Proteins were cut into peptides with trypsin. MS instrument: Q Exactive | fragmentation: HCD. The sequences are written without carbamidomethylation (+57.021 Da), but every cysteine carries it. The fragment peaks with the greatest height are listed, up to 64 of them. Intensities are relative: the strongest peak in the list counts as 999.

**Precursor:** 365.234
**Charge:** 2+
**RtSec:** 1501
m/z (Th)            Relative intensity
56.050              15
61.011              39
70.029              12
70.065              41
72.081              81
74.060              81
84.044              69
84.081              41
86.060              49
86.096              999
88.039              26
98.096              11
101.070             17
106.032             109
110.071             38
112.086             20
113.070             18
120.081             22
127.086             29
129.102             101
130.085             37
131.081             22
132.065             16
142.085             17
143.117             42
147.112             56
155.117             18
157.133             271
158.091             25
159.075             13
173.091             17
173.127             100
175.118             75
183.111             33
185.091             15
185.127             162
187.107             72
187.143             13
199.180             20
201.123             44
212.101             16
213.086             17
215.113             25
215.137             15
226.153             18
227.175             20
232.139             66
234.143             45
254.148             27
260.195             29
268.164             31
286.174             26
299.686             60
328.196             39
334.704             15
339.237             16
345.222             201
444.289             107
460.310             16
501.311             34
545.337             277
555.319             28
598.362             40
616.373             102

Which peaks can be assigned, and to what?
y1 +R (175.118), y2 +G (232.139), y3 +L (345.222), y4 +V (444.289), y5 +T (545.337), y6 +A (616.373), b2 +LA (185.127), b3 +T (286.174), y1-NH3 (158.091), y2-NH3 (215.113), y3-NH3 (328.196), y6-H2O (598.362), y6-H2O^2 (299.686), b3-H2O (268.164), a2 (157.133), int. AT (173.091), int. TV-CO (173.127), int. TV-H2O (183.111), int. TV (201.123), imm V (72.081), imm T (74.060), imm L/I (86.096), imm R-NH3 (112.086)

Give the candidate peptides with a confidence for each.
LATVLGR
ID confidence: 99%

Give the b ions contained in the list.
b2 and b3.

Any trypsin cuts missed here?
No missed sites.

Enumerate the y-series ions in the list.
y1, y2, y3, y4, y5 and y6.